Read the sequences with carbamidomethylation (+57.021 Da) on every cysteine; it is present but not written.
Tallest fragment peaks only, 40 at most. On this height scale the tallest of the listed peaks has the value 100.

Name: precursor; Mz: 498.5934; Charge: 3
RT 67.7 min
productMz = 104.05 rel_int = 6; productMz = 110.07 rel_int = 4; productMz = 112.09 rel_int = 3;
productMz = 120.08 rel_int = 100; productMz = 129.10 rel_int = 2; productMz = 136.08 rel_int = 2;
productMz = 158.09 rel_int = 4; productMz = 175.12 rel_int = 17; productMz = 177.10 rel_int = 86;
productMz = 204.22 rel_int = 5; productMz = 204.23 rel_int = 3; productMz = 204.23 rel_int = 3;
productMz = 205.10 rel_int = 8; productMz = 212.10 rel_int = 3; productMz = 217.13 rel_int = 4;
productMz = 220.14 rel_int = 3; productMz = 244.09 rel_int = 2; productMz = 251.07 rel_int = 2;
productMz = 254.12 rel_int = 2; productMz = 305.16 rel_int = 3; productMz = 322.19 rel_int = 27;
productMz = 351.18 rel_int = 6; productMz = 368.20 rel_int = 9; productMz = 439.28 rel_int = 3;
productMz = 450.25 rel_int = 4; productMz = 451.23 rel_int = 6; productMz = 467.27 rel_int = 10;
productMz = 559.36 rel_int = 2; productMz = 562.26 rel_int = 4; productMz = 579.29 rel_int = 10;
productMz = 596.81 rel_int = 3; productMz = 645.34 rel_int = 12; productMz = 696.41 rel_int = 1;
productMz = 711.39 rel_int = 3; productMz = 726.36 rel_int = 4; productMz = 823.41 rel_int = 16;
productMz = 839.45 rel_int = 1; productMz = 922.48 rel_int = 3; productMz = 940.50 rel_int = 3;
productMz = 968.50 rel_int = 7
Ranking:
* GFPNRVPFQEFR (0.99)
Modified residues: none | Precursor error: +0.6 ppm | Intensity explained: 83% | Cleavages seen: 9 of 11 | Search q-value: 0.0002 | Measured neutral mass: 1492.758 Da | Residues whose order the peaks leave open: G1-F2, N4-R5
Fragment assignments: imm(R-NH3) = 112.09, imm(F) = 120.08, y1-NH3 = 158.09, y1 = 175.12, a2 = 177.10, b2 = 205.10, int. PN = 212.10, y2-NH3 = 305.16, y2 = 322.19, int. PNR = 368.20, y3 = 451.23, int. PNRV = 467.27, y4-NH3 = 562.26, y4 = 579.29, y9(2+) = 596.81, y10(2+) = 645.34, int. PNRVPF = 711.39, y5 = 726.36, y6 = 823.41, y7 = 922.48

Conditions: Digestion was done with trypsin. Instrument: Q Exactive.